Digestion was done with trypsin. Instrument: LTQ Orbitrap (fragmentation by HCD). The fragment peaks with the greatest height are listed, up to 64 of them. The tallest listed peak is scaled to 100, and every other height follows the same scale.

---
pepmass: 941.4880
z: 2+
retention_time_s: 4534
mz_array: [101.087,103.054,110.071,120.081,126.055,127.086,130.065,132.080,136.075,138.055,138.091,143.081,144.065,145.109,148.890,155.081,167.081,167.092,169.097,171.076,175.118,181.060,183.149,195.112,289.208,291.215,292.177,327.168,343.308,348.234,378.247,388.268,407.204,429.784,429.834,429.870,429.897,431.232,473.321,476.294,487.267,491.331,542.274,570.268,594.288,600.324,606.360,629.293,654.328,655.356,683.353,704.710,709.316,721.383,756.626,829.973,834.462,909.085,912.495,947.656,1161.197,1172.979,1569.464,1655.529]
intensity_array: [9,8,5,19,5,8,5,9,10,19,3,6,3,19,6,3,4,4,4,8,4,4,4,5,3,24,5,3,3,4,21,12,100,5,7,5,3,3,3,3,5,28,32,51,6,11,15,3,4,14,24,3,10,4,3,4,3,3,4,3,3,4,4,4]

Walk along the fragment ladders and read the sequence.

For the precursor at m/z 941.4880 in charge state 2+, the neutral mass is 1880.961 Da.

From the C-terminus, the y series, with water plus one proton (19.018) as its origin:
y1 291.215: +272.197 = K(+144.10)
y2 378.247: +87.032 = S
y3 491.331: +113.084 = L/I
y4 606.360: +115.029 = D
y5 721.383: +115.023 = D
From: last y ion; to: whole peptide (MH+); difference: 1160.59 = a gap that this step does not resolve

Take a proton (1.007) as the start and read the b series from the N-terminus:
b1 292.177: +291.170 = F with the terminal +144.10
b2 407.204: +115.027 = D
b3 570.268: +163.064 = Y
b4 683.353: +113.085 = L/I

From b 683.353, y 721.383 and the neutral mass: 478.24 = a gap that this step does not resolve

The steps fix (+144.10)-FDYL{478.24}DDLSK(+144.10), where a mass stands for residues that they leave open. L stands for leucine or isoleucine, which have the same mass.

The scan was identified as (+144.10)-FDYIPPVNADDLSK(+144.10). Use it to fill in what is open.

478.24: PPVNA, 478.254 by calculation
Calculated mass 1880.976 Da; observed 1880.961 Da.

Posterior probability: 0.99
Matched peaks: 120.081 (imm F), 136.075 (imm Y), 145.109 (intact tag), 195.112 (int. PP), 291.215 (y1), 292.177 (b1), 378.247 (y2), 407.204 (b2), 473.321 (y3-H2O), 491.331 (y3), 542.274 (a3), 570.268 (b3), 594.288 (int. PPVNAD), 600.324 (y10^2), 606.360 (y4), 655.356 (a4), 683.353 (b4), 721.383 (y5)